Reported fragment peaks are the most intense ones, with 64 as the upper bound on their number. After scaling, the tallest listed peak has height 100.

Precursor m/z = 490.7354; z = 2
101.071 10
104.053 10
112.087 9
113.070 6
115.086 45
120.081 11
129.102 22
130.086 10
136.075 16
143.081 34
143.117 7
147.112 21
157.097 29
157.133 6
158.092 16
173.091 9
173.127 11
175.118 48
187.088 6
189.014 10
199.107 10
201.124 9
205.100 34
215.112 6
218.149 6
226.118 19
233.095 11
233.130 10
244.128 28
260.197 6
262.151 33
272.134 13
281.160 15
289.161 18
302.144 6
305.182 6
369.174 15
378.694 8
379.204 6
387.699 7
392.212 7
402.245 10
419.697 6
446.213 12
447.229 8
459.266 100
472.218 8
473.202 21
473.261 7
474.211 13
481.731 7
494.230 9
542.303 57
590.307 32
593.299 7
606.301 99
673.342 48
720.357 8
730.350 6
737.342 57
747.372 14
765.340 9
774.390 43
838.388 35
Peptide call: AATMM[Oxidation]GINR
Confidence: moderate
Lower-ranked matches: AATM[Oxidation]MGINR (very low)
The fragments leave the site open.
Measured neutral mass: 979.456 Da
What each peak is, taking the likeliest candidate: 104.05 = immonium M, 112.09 = immonium R-17, 115.09 = a2, 143.08 = b2, 158.09 = y1-17, 173.09 = int AT, 175.12 = y1, 205.10 = int TM-28, 226.12 = b3-18, 233.10 = int TM, 244.13 = b3, 272.13 = y2-17, 289.16 = y2, 369.17 = y6^2, 387.70 = y7-64^2, 402.25 = y3, 419.70 = y7^2, 446.21 = y8-18^2, 459.27 = y4, 481.73 = precursor-18^2, 542.30 = y5-64, 606.30 = y5, 673.34 = y6-64, 737.34 = y6, 774.39 = y7-64, 838.39 = y7

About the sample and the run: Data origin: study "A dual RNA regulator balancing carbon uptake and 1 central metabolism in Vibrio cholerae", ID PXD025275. This one is from Vibrio cholerae O1 biovar El Tor str. N16961. The sample: material: cell lysate immunoprecipitate; genotype: wild type with SPA-tagged vcdP over-expression plasmid; treatment: anti-FLAG pull-down; medium: LB; time: mid-log phase. Digestion enzyme: trypsin. Instrument: Q Exactive Plus; fragmentation: HCD.